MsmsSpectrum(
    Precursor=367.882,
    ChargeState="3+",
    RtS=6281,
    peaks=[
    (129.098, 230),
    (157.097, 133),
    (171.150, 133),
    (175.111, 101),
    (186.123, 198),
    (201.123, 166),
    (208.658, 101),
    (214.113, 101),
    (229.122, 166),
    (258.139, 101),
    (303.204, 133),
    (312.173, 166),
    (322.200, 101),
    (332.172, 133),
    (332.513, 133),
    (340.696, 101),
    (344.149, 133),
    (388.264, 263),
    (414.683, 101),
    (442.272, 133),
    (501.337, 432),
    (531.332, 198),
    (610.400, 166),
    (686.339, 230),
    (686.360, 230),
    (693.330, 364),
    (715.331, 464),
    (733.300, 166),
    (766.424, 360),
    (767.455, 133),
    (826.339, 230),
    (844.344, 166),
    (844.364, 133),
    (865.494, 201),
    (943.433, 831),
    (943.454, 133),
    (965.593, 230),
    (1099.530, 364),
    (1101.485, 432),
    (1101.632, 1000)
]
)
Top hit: RVSVEDIKR (90%)
Elemental formula: C46H84N16O15
Theoretical neutral mass: 1100.6302 Da
Matched intensity: 20%
Bonds covered: 5 of 8
Stretches of unproven order: R1-V4
Fragment annotation:
175.111 y(1)
303.204 y(2)
208.658 y(3)(2+)
531.332 y(4)
442.272 b(4)
686.339 b(6)
1101.632 parent

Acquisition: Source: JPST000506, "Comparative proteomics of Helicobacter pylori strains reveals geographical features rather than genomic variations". Experimental condition: organism: Helicobacter pylori. Digestion of the proteins employed trypsin.